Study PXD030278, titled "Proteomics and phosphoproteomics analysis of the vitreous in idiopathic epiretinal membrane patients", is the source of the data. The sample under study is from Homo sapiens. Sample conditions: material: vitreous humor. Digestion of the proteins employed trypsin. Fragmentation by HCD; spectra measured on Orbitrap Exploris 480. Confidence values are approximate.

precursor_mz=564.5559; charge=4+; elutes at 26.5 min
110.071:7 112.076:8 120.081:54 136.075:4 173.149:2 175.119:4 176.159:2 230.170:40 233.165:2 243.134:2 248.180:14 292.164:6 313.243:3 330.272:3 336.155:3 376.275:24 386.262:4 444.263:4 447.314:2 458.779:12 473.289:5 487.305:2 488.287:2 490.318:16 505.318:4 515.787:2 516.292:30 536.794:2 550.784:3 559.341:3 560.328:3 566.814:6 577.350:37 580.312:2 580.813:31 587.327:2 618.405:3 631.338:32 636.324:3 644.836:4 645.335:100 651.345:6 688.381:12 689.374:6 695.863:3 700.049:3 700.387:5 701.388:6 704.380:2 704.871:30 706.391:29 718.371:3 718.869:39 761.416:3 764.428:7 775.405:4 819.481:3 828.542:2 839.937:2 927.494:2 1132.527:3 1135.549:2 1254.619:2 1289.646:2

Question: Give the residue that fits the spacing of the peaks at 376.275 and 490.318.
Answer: Difference 114.043, in line with asparagine (N) (residue mass 114.043).

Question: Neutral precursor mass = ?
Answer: 2254.194 Da, obtained as 4 × (m/z − 1.00728).

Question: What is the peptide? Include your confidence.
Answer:
  [TMT6plex]-VN[Deamidated]K[TMT6plex]DDEEFIESNK[TMT6plex] (98%)

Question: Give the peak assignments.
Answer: immonium F = 120.081 | intact tag = 230.170 | internal IE = 243.134 | y1 = 376.275 | b2 = 444.263 | b4++ = 458.779 | y2-NH3 = 473.289 | y2 = 490.318 | b5++ = 516.292 | y3-H2O = 559.341 | y3-NH3 = 560.328 | y3 = 577.350 | b6++ = 580.813 | b7-H2O++ = 636.324 | b7++ = 645.335 | y4-H2O = 688.381 | y4 = 706.391 | b8++ = 718.869 | b9++ = 775.405 | y5 = 819.481 | b10++ = 839.937

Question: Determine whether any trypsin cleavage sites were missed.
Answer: The sequence shows 1: after K3.

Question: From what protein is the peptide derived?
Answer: Ceruloplasmin (CP, P00450), residues 945 to 957.

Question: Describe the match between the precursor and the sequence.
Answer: The computed m/z is 564.5557; the error is therefore +0.3 ppm.